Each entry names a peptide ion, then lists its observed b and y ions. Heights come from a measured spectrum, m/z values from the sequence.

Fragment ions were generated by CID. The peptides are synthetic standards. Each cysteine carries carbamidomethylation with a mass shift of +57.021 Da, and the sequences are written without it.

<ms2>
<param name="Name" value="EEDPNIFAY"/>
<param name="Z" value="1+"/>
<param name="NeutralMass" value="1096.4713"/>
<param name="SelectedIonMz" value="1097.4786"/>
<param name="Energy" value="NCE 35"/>
<peak_mz>585.215 698.299 724.366 839.393 845.368 916.405</peak_mz>
<relInt>2.0 56.0 22.0 7.0 76.0 100.0</relInt>
<assignment>"b(5)" "b(6)" "y(6)" "y(7)" "b(7)" "b(8)"</assignment>
</ms2>

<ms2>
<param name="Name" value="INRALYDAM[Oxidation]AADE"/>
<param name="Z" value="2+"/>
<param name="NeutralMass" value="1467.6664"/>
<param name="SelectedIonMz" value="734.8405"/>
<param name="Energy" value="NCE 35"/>
<peak_mz>228.134 263.087 334.124 384.235 405.162 455.272 459.246 532.763 552.197 568.357 603.800 621.277 623.234 661.314 678.298 846.447 901.324 917.484 1014.408 1064.519 1085.446 1135.556 1206.594 1241.547 1321.620</peak_mz>
<relInt>4.0 18.0 9.0 10.0 22.0 8.0 2.0 8.0 23.0 93.0 73.0 25.0 22.0 100.0 4.0 36.0 48.0 39.0 9.0 53.0 6.0 25.0 43.0 2.0 1.0</relInt>
<assignment>"b(2)" "y(2)" "y(3)" "b(3)" "y(4)" "b(4)" "b(8)^2" "b(9)^2" "y(5)" "b(5)" "b(11)^2" "y(11)^2" "y(6)" "b(12)^2" "y(12)^2" "b(7)" "y(8)" "b(8)" "y(9)" "b(9)" "y(10)" "b(10)" "b(11)" "y(11)" "b(12)"</assignment>
</ms2>

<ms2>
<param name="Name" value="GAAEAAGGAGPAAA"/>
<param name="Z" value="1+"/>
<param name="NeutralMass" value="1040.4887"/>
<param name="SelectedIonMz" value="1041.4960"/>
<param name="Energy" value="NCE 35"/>
<peak_mz>400.183 457.241 514.262 528.241 571.283 585.263 642.321 656.300 713.358 810.374 842.400 881.411 913.437 952.448</peak_mz>
<relInt>3.0 13.0 3.0 6.0 2.0 16.0 21.0 1.0 13.0 19.0 5.0 80.0 10.0 100.0</relInt>
<assignment>"b(5)" "y(6)" "y(7)" "b(7)" "y(8)" "b(8)" "y(9)" "b(9)" "y(10)" "b(11)" "y(11)" "b(12)" "y(12)" "b(13)"</assignment>
</ms2>

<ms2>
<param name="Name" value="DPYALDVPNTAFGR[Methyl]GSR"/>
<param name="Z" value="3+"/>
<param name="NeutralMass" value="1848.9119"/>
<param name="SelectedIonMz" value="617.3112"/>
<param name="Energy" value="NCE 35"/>
<peak_mz>213.087 376.150 447.187 490.257 538.783 560.271 588.318 645.831 675.298 693.379 702.373 737.892 774.367 819.423</peak_mz>
<relInt>3.0 24.0 38.0 1.0 69.0 31.0 63.0 71.0 9.0 2.0 86.0 100.0 12.0 44.0</relInt>
<assignment>"b(2)" "b(3)" "b(4)" "y(9)^2" "y(10)^2" "b(5)" "y(11)^2" "y(12)^2" "b(6)" "y(6)" "y(13)^2" "y(14)^2" "b(7)" "y(15)^2"</assignment>
</ms2>

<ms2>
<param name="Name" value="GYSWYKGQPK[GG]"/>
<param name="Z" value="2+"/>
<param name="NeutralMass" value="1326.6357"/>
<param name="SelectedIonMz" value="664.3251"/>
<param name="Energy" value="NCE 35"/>
<peak_mz>261.156 308.124 358.208 494.203 510.767 534.251 543.289 554.283 635.814 657.267 671.383 785.362 834.447 842.383 970.442 1020.526 1067.495 1107.558</peak_mz>
<relInt>8.0 3.0 100.0 2.0 7.0 2.0 6.0 14.0 6.0 1.0 6.0 2.0 17.0 2.0 84.0 5.0 3.0 3.0</relInt>
<assignment>"y(1)" "b(3)" "y(2)" "b(4)" "y(7)^2" "b(9)^2" "y(4)" "y(8)^2" "y(9)^2" "b(5)" "y(5)" "b(6)" "y(6)" "b(7)" "b(8)" "y(7)" "b(9)" "y(8)"</assignment>
</ms2>

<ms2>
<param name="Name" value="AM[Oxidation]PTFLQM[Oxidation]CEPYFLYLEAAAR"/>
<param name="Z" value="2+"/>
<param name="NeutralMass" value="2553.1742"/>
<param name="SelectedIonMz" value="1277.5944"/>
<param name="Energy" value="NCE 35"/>
<peak_mz>388.230 417.180 517.273 564.249 630.357 677.333 793.420 805.391 906.504 939.432 952.427 995.974 1053.573 1069.508 1112.457 1120.032 1168.558 1216.636 1241.500 1242.076 1313.689 1442.731 1501.616 1602.762 1648.684 1749.797 1761.769 1877.856 1924.832 1990.940</peak_mz>
<relInt>1.0 2.0 4.0 2.0 7.0 3.0 14.0 2.0 15.0 3.0 4.0 3.0 12.0 11.0 9.0 2.0 100.0 7.0 31.0 5.0 32.0 15.0 3.0 19.0 7.0 15.0 3.0 14.0 2.0 13.0</relInt>
<assignment>"y(4)" "b(4)" "y(5)" "b(5)" "y(6)" "b(6)" "y(7)" "b(7)" "y(8)" "y(15)^2" "b(8)" "y(16)^2" "y(9)" "y(17)^2" "b(9)" "y(18)^2" "y(19)^2" "y(10)" "b(10)" "y(20)^2" "y(11)" "y(12)" "b(12)" "y(13)" "b(13)" "y(14)" "b(14)" "y(15)" "b(15)" "y(16)"</assignment>
</ms2>

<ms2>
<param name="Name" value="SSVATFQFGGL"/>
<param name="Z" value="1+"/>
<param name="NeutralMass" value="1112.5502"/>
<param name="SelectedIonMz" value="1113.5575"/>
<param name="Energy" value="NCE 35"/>
<peak_mz>345.177 393.213 446.225 521.272 593.293 668.340 721.352 769.388 840.425 868.420 925.441 939.493 982.463</peak_mz>
<relInt>4.5 9.1 4.5 63.6 13.6 57.6 47.0 53.0 60.6 100.0 34.8 33.3 66.7</relInt>
<assignment>"b(4)" "y(4)" "b(5)" "y(5)" "b(6)" "y(6)" "b(7)" "y(7)" "y(8)" "b(8)" "b(9)" "y(9)" "b(10)"</assignment>
</ms2>